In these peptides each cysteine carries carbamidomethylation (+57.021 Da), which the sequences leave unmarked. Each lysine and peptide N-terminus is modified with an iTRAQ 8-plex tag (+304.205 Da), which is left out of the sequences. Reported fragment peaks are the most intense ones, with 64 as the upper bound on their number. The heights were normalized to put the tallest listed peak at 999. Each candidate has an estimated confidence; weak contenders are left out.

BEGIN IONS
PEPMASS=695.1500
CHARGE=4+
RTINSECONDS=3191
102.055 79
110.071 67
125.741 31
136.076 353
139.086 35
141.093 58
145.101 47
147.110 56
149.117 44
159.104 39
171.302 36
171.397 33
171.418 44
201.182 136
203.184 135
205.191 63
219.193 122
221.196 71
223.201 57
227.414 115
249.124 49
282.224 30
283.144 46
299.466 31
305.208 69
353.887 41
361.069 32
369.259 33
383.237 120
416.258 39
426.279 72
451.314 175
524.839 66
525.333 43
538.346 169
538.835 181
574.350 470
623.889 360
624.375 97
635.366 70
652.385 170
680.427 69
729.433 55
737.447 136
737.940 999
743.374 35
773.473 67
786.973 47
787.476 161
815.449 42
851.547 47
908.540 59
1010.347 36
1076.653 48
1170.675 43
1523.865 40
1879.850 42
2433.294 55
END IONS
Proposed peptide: KNPQAVLDVLEFYNSK
Confidence: 99%
Modifications: only the fixed ones; Monoisotopic mass: 2776.5891 Da; Error: -6.6 ppm; Share of listed intensity explained: 62%; Bond coverage: 13 of 15; Stretches of unproven order: P3-Q4, L10-E11
Peaks accounted for: 451.314 y(1)+ +K; 538.346 y(2)+ +S; 652.385 y(3)+ +N; 815.449 y(4)+ +Y; 369.259 b(1)++ +K; 851.547 b(2)+ +N; 426.279 b(2)++; 1076.653 b(4)+ +PQ; 538.835 b(4)++; 574.350 b(5)++ +A; 623.889 b(6)++ +V; 680.427 b(7)++ +L; 737.940 b(8)++ +D; 787.476 b(9)++ +V; 908.540 b(11)++ +LE; 635.366 y(3)-NH3+; 729.433 b(8)-NH3++; 102.055 imm. E; 136.076 imm. Y; 305.208 intact tag

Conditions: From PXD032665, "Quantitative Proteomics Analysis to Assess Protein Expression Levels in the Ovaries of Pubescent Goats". Sample organism: Capra hircus. The sample: strain: Anhui white goat; material: ovary; itraq mix: prepubertal and pubertal ovaries. Protein digestion was performed with trypsin. Recorded on Q Exactive HF.